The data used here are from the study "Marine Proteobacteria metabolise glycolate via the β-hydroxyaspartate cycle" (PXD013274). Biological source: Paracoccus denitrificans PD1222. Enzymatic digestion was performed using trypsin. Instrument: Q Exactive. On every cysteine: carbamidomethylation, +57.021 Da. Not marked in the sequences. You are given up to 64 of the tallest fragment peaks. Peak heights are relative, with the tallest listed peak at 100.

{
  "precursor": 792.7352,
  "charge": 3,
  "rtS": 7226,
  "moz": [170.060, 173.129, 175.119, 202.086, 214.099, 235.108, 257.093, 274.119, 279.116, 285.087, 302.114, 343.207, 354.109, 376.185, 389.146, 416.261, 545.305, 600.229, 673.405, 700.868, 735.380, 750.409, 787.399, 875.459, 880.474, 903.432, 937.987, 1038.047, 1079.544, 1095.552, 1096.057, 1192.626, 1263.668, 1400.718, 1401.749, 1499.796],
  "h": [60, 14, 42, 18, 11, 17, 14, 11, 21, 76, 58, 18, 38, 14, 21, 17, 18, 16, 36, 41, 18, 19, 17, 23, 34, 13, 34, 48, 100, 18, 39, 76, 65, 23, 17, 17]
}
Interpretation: WDSLDFIVHAIGFSDKEQLR [99%]
PTMs: none | Chemical formula: C109H162N28O32 | Bond coverage: 15 of 19 | Protein match: Enoyl-[acyl-carrier-protein] reductase [NADH] (Pden_0857, A1B0C5) | Organism: Paracoccus denitrificans | Measured neutral mass: 2375.184 Da
Assignments:
175.12,y1
235.11,int. FS
274.12,a2
302.11,b2
376.19,int. LDF
389.15,b3
416.26,y3
545.31,y4
673.41,y5
700.87,y12 2+
750.41,y13 2+
875.46,y7
880.47,y15 2+
937.99,y16 2+
1038.05,y18 2+
1079.54,y9
1095.55,y19 2+
1096.06,y19 2+ isotope
1192.63,y10
1263.67,y11
1400.72,y12
1499.80,y13